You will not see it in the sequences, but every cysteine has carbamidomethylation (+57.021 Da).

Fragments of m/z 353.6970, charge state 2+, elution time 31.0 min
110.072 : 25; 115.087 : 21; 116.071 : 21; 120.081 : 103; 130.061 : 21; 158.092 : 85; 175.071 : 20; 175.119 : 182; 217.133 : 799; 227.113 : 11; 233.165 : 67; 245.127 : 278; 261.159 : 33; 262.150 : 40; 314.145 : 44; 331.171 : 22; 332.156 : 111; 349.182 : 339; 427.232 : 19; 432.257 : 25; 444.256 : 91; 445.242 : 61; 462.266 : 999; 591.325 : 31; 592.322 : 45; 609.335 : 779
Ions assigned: 120.081 is immonium F | 158.092 is y1-NH3 | 175.071 is int(SS) | 175.119 is y1 | 217.133 is a2 | 233.165 is int(FI-CO) | 245.127 is b2 | 261.159 is int(FI) | 262.150 is y2 | 331.171 is y3-H2O | 332.156 is y3-NH3 | 349.182 is y3 | 427.232 is b4-H2O | 444.256 is y4-H2O | 445.242 is b4 | 462.266 is y4 | 591.325 is y5-H2O | 609.335 is y5
ID: PFISSR
Probability: 98%
Also possible: none close
Modified residues: none; Monoisotopic mass: 705.3810 Da; Precursor error: -2.2 ppm; Observed mass: 705.379 Da; Order taken from the database: none

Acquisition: The sample was prepared from Homo sapiens. Proteolytic enzyme: trypsin. Dissociation method: HCD.